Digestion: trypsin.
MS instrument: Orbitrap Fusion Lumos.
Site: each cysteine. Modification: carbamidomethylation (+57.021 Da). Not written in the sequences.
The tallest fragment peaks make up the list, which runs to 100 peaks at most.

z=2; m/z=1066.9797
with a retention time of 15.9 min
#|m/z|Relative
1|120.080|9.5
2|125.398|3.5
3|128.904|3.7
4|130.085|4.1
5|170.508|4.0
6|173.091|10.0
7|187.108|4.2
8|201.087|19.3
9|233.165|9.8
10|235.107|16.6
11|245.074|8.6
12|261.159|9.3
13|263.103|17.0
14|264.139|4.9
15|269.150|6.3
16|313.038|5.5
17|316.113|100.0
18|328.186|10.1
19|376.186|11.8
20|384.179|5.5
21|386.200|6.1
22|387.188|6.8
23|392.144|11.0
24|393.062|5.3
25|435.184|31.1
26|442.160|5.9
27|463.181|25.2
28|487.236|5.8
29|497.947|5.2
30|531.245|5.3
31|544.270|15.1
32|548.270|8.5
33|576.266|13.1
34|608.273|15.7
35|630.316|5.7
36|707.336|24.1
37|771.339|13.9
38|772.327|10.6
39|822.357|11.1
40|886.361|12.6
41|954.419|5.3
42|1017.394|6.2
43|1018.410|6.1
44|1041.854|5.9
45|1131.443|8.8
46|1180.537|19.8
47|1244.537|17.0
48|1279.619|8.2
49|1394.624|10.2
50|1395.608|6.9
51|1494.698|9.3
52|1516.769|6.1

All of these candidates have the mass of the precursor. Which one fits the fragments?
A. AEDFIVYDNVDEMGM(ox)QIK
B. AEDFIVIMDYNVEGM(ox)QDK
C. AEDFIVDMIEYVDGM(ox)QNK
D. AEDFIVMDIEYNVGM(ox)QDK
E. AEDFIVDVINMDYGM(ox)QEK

E, AEDFIVDVINMDYGM(ox)QEK. Matched b and y fragment ions: 5 for A, 5 for B, 5 for C, 4 for D and 10 for E.

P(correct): 99%
Fragment matches:
b3	316.11
b4	463.18
y6-64	707.34
y10-64	1180.54
b2	201.09
y10	1244.54
int. DF	263.10
int. DF-28	235.11
y5	608.27
y5-64	544.27
y6	771.34
b5	576.27
y7	886.36
int. DFI	376.19
y7-64	822.36
int. EDF	392.14
y12-64	1394.62
int. IVD	328.19
a2	173.09
int. FI-28	233.17
immonium F	120.08
int. FI	261.16
y9	1131.44
int. ED	245.07
a5	548.27
y3-17	387.19
y8	1017.39
y3-18	386.20
y1-17	130.09